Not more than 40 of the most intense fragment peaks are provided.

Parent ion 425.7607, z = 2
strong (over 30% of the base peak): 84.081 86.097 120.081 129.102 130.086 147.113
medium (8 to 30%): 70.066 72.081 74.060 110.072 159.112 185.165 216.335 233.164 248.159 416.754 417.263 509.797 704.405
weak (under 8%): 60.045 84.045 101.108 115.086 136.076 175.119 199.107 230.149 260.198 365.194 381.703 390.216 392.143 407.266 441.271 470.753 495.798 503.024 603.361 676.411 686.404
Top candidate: FLRVSTK
Reliability: more likely than not
Also possible: none
Measured neutral mass: 849.507 Da
Fragment matches: 147.11 = y1 | 248.16 = y2 | 417.26 = b3 | 603.36 = b5 | 704.41 = b6 | 129.10 = y1-H2O | 130.09 = y1-NH3 | 230.15 = y2-H2O | 686.40 = b6-H2O | 233.16 = a2 | 676.41 = a6 | 416.75 = p-H2O^2 | 60.05 = imm S | 72.08 = imm V | 74.06 = imm T | 84.08 = imm K-NH3 | 86.10 = imm L/I | 101.11 = imm K | 120.08 = imm F

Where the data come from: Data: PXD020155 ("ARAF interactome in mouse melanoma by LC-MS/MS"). Source species: Mus musculus. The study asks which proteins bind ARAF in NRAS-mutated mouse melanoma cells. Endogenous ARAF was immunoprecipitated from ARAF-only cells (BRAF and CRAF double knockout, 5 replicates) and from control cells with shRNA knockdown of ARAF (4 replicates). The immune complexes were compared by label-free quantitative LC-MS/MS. Conditions of this sample: strain: NRAS-mutated mouse melanoma cells; material: cultured melanoma cells; medium: HAM F-12 with 10% fetal bovine serum; extract: anti-ARAF immunoprecipitation, on-bead tryptic digest. The proteins were cleaved with trypsin. Measured on Q Exactive HF-X (HCD).